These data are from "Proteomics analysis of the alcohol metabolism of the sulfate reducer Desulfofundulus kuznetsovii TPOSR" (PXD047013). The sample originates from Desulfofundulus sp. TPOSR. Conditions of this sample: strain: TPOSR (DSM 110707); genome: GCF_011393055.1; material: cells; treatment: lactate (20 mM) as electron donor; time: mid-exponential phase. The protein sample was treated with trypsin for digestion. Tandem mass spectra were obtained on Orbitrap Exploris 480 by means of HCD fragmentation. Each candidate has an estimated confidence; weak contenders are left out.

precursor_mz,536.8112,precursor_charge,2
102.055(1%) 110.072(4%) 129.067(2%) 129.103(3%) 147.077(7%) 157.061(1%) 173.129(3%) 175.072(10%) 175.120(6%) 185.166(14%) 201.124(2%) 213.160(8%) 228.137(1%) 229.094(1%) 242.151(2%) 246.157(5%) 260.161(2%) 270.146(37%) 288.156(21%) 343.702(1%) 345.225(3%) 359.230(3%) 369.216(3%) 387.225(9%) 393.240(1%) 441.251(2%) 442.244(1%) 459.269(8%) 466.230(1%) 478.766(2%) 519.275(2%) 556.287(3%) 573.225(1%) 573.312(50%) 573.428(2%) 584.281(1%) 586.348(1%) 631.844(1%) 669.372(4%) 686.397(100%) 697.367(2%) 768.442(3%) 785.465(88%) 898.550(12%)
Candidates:
  SSIVLNNVAR | secure
Calculated mass: 1071.6037 Da
Matched intensity: 94%
Backbone bonds with an ion: 8 of 9
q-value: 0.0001
Stretches of unproven order: none
Peak labels: 147.08 a2, 157.06 b2-H2O, 173.13 int SI-CO, 175.07 b2, 175.12 y1, 185.17 int IV-CO, 201.12 int SI, 213.16 int IV, 228.14 int LN, 229.09 int NN, 246.16 y2, 260.16 a3, 270.15 b3-H2O, 288.16 b3, 343.70 y6 2+, 345.23 y3, 359.23 a4, 369.22 b4-H2O, 387.23 b4, 393.24 y7 2+, 442.24 y4-NH3, 459.27 y4, 556.29 y5-NH3, 573.31 y5, 669.37 y6-NH3, 686.40 y6, 768.44 y7-NH3, 785.47 y7, 898.55 y8